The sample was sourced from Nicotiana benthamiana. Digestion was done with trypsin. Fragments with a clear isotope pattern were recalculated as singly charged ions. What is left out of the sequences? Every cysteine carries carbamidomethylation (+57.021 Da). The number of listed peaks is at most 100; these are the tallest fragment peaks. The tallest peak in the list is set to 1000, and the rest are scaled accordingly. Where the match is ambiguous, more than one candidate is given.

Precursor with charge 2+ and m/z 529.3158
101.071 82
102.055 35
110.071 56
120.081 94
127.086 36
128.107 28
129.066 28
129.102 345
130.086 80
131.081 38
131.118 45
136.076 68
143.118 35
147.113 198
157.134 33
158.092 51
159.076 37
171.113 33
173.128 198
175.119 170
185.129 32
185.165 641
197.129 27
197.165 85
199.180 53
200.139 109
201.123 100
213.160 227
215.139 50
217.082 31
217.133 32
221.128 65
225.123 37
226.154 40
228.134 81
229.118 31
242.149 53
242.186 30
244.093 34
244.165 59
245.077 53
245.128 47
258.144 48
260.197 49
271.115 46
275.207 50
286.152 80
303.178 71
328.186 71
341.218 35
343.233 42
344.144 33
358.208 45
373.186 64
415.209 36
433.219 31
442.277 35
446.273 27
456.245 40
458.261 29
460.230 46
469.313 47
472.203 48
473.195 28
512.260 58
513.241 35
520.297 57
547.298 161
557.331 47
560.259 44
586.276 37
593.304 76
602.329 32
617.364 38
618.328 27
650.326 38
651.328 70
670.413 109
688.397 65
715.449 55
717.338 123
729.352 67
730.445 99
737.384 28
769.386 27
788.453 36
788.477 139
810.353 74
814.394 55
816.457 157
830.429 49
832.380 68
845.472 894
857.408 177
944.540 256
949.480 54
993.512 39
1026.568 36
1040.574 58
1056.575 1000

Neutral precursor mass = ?
First m/z − 1.00728, then × 2: 1056.617 Da.

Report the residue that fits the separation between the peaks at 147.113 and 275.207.
A residue mass of 128.095, that of lysine (K), matches the observed gap of 128.094.

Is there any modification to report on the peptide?
No.

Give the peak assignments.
[(147.113, "y1"), (275.207, "y2"), (617.364, "y5"), (730.445, "y6"), (845.472, "y7"), (944.540, "y8"), (213.160, "b2"), (328.186, "b3"), (129.102, "y1-H2O"), (130.086, "y1-NH3"), (185.165, "a2"), (344.144, "internal DLD"), (456.245, "internal LDQV"), (472.203, "internal DLDQ"), (101.071, "imm(Q)")]

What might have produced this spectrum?
LVDLDQVKK - 99%

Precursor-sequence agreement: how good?
theoretical_mz=529.3162; error=-0.8 ppm.

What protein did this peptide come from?
Histone-lysine N-methyltransferase, H3 lysine-9 specific SUVH1 (SUVH1, Q93YF5, Nicotiana tabacum), residues 197 to 205 (other genes whose proteins hold it: 1).

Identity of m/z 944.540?
m/z: 944.540 | Ion: y8 | Description: the last 8 residues (VDLDQVKK), charge 1+

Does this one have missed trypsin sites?
The chain stayed uncut after K8, which makes 1.